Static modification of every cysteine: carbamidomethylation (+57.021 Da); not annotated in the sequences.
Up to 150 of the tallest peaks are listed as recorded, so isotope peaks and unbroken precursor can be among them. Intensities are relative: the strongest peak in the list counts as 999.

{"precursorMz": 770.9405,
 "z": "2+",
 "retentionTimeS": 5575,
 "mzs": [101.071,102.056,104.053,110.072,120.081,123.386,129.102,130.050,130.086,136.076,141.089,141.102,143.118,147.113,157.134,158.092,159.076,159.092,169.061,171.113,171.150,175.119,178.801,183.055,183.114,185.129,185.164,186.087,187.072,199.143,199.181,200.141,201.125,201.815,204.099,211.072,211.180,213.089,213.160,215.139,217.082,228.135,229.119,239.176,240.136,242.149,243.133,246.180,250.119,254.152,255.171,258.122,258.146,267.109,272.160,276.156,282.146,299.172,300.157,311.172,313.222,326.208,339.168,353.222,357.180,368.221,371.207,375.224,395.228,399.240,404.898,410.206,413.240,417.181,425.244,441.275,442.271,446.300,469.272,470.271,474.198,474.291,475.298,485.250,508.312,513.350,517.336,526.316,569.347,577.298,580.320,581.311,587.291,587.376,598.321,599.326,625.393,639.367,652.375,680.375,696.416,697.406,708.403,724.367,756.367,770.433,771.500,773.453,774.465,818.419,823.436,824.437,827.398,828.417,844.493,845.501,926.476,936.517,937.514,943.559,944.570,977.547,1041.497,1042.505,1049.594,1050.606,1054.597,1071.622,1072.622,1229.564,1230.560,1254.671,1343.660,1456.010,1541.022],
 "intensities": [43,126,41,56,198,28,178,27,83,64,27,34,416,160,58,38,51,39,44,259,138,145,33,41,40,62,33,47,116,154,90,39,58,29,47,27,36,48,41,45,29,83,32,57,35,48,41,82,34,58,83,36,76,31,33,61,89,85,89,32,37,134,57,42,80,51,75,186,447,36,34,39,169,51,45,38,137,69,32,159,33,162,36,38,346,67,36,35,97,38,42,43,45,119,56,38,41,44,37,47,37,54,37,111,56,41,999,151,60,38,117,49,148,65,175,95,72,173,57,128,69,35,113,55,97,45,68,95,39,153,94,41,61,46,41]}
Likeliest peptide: GLEGLQVAWLVVEK
Estimated probability: 99%
Molecular formula: C72H117N17O20
Monoisotopic mass: 1539.8661 Da
Error: +0.2 ppm
Explained intensity: 32%
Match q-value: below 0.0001
Source protein: Mitogen-activated protein kinase kinase kinase 20 (MAP3K20, Q9NYL2)
Residues: 208-221
Annotated peaks: y1 147.113, y2 276.156, y3 375.224, y4 474.291, y5 587.376, y6 773.453, y7 844.493, y8 943.559, y9 1071.622, b2 171.113, b3 300.157, b4 357.180, b6 598.321, y1-H2O 129.102, y1-NH3 130.086, y2-H2O 258.146, y9-NH3 1054.597, b3-H2O 282.146, b4-H2O 339.168, a2 143.118, a3 272.160, int(GLQ) 299.172, int(AWL) 371.207, int(WLV) 399.240, int(LEGL) 413.240, int(QVAW) 485.250, Imm-Q 101.071, Imm-E 102.056, Imm-W 159.092, y4 isotope 475.298, b6 isotope 599.326, y7 isotope 845.501, y8 isotope 944.570, y9 isotope 1072.622

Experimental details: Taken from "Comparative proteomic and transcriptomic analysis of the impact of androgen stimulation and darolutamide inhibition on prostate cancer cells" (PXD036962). Sample: Homo sapiens. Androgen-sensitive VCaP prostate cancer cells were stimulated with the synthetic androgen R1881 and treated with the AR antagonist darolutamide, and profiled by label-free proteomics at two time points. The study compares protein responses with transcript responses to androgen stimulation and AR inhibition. The peptides result from digestion with trypsin. Run on Q Exactive Plus, fragmented with HCD.